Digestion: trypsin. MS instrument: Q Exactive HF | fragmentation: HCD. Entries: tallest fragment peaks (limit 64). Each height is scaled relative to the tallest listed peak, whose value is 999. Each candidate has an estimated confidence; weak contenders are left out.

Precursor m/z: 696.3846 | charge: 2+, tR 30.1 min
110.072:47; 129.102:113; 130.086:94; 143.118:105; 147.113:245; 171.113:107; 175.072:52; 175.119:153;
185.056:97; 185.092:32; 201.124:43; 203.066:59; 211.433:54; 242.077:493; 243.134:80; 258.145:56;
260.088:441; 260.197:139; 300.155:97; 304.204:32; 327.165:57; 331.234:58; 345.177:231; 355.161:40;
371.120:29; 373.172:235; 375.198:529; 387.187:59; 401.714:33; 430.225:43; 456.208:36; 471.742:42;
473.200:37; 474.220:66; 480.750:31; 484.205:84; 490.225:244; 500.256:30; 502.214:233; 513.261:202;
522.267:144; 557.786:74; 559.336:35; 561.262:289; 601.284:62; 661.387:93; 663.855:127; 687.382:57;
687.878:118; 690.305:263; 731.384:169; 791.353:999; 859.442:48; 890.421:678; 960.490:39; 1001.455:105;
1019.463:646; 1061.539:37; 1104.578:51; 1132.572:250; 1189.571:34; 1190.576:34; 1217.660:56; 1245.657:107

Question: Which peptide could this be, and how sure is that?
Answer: RFAAIGDAGTTAIK
Confidence: confident, 99%
Other candidates: n/a

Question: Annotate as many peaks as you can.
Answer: 1132.572 [b12] | 147.113 [y1] | 731.384 [b7] | 522.267 [b11-H2O^2] | 260.197 [y2] | 687.878 [precursor-NH3^2] | 129.102 [y1-H2O] | 1245.657 [b13] | 130.086 [y1-NH3] | 661.387 [y7] | 557.786 [b12-H2O^2] | 331.234 [y3] | 687.382 [precursor-H2O^2] | 1217.660 [y13-H2O] | 1104.578 [a12] | 859.442 [b9] | 430.225 [b9^2] | 471.742 [b10-H2O^2] | 960.490 [b10] | 1061.539 [b11] | 559.336 [b5] | 401.714 [b8^2] | 480.750 [b10^2]